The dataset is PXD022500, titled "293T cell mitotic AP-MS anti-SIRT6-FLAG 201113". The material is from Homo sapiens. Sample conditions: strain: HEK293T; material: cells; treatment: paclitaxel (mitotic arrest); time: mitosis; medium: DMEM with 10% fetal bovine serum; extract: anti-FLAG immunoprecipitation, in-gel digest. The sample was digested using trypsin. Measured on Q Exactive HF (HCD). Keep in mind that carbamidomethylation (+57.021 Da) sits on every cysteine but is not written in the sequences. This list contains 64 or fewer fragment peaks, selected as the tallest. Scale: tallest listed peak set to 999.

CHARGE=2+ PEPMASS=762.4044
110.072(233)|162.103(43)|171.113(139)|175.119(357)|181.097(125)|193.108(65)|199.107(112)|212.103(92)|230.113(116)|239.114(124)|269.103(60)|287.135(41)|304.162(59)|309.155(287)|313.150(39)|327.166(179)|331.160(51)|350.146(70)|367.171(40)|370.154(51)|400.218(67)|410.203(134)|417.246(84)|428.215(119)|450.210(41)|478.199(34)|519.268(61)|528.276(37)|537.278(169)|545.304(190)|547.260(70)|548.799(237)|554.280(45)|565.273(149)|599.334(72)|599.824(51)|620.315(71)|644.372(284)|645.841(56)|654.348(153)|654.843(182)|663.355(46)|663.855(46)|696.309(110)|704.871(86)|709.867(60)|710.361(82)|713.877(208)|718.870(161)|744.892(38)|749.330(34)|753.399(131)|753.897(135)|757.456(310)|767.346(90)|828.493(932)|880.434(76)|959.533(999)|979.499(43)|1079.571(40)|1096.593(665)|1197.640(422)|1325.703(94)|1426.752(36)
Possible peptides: {"PTQTHMALVQLER": "99%"}
PTMs: none; Formula: C65H110N20O20S; Precursor error: +1.1 ppm; Share of listed intensity explained: 89%; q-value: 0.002; Protein: NAD-dependent protein deacylase sirtuin-6 (SIRT6, Q8N6T7); Residues: 91-103; Taxon: Homo sapiens; Precursor neutral mass: 1522.794 Da
Peaks accounted for:
y8: 959.533
y7: 828.493
y9: 1096.593
y10: 1197.640
y1: 175.119
y6: 757.456
b3-18: 309.155
y5: 644.372
y9(2+): 548.799
Imm-H: 110.072
y12(2+): 713.877
y4: 545.304
y11-17(2+): 654.843
b3: 327.166
a5: 537.278
y11-18(2+): 654.348
b5: 565.273
a2: 171.113
parent-17(2+): 753.897
b4-18: 410.203
parent-18(2+): 753.399
b2-18: 181.097
internal TH: 239.114
b4: 428.215
internal TQ: 230.113
b2: 199.107
b6: 696.309
y11: 1325.703
internal TQ-18: 212.103
b7: 767.346
y12-18(2+): 704.871
y3: 417.246
b8: 880.434
b5-18: 547.260
y3-17: 400.218
y2: 304.162
internal THM: 370.154
internal TQT: 331.160
y11(2+) isotope: 663.855
y11(2+): 663.355
b10(2+): 554.280
b9: 979.499
y2-17: 287.135
y9-17: 1079.571
internal QTH: 367.171
internal TQT-18: 313.150
y4-17: 528.276
y12: 1426.752